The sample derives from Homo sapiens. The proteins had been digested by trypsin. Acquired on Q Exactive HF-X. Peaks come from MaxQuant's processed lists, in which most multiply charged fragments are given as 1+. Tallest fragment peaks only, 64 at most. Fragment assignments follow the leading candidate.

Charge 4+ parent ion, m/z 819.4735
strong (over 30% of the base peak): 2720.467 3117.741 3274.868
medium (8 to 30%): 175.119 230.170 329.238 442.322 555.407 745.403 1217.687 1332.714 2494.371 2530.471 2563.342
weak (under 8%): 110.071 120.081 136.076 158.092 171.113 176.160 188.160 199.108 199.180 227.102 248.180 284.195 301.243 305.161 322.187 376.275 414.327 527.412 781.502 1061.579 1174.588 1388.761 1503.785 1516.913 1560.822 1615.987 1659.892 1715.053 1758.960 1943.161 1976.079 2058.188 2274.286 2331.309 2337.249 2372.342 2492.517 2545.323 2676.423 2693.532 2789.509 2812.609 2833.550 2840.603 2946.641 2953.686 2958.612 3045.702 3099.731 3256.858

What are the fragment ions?
175.119 = y1+, 322.187 = y2+, 745.403 = y5+, 1217.687 = y7+, 1332.714 = y8+, 1560.822 = y10+, 1659.892 = y11+, 1758.960 = y12+, 2274.286 = y15+, 2331.309 = y16+, 2494.371 = y17+, 2720.467 = y19+, 2833.550 = y20+, 2946.641 = y21+, 329.238 = b1+, 442.322 = b2+, 555.407 = b3+, 781.502 = b5+, 1516.913 = b10+, 1615.987 = b11+, 1715.053 = b12+, 1943.161 = b14+, 2058.188 = b15+, 2530.471 = b17+, 2693.532 = b18+, 2840.603 = b19+, 2953.686 = b20+, 158.092 = y1-NH3+, 305.161 = y2-NH3+, 301.243 = a1+, 414.327 = a2+, 527.412 = a3+, 2812.609 = a19+, 3274.868 = parent+, 199.108 = int(PE-CO), 227.102 = int(PE), 120.081 = imm. F, 136.076 = imm. Y, 230.170 = tag ion

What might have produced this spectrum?
(tmt)-VLLPEYGGTK(tmt)VVLDDK(tmt)DYFLFR, almost certain